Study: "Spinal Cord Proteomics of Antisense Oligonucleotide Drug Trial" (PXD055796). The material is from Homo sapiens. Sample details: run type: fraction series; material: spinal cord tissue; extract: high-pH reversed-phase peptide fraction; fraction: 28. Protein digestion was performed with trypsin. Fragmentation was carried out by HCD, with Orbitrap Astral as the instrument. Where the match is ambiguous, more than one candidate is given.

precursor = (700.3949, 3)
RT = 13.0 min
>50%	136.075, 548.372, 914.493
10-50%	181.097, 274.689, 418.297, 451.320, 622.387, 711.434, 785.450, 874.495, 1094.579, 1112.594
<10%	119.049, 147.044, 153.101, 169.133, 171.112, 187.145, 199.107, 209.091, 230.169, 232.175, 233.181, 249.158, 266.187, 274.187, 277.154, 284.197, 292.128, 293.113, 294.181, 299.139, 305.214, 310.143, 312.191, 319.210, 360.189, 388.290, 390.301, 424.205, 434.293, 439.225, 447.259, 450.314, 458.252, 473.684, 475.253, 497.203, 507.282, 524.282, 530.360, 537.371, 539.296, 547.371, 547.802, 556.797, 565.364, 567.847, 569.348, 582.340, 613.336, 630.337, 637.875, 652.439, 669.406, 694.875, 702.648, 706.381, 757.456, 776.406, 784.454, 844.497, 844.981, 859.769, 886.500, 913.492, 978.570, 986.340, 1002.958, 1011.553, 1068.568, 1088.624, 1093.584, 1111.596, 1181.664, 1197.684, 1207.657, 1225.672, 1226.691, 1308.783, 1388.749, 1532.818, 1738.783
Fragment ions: 451.320: y1 +K[+304.2071]; 548.372: y2 +P; 274.689: y2(2+); 711.434: y3 +Y; 874.495: y4 +Y; 1088.624: y6 +TI; 418.297: b1 +[+304.2071]-L; 565.364: b2 +F; 622.387: b3 +G; 785.450: b4 +Y; 914.493: b5 +E; 1011.553: b6 +P; 1112.594: b7 +T; 1225.672: b8 +I; 1388.749: b9 +Y; 434.293: y1-NH3; 530.360: y2-H2O; 1094.579: b7-H2O; 1207.657: b8-H2O; 390.301: a1; 537.371: a2; 757.456: a4; 886.500: a5; 1197.684: a8; 171.112: int(PT-CO); 181.097: int(PT-H2O); 199.107: int(PT); 249.158: int(IY-CO); 277.154: int(IY); 293.113: int(YE); 294.181: int(PTI-H2O); 312.191: int(PTI); 475.253: int(PTIY); 497.203: int(FGYE); 136.075: immonium Y; 305.214: cleaved tag
Suggested sequence: [+304.2071]-LFGYEPTIYYPK[+304.2071] [0.99]
PTMs: a TMTpro tag on the N-terminus and a TMTpro tag on K12 | Chemical formula: C91[13C]14H153N15[15N]4O25 | Explained intensity: 82% | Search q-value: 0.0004 | From protein: NAD(P)H-hydrate epimerase (NAXE, Q8NCW5) | Organism: Homo sapiens | Precursor neutral mass: 2098.163 Da | Order not fixed by the main ion series: none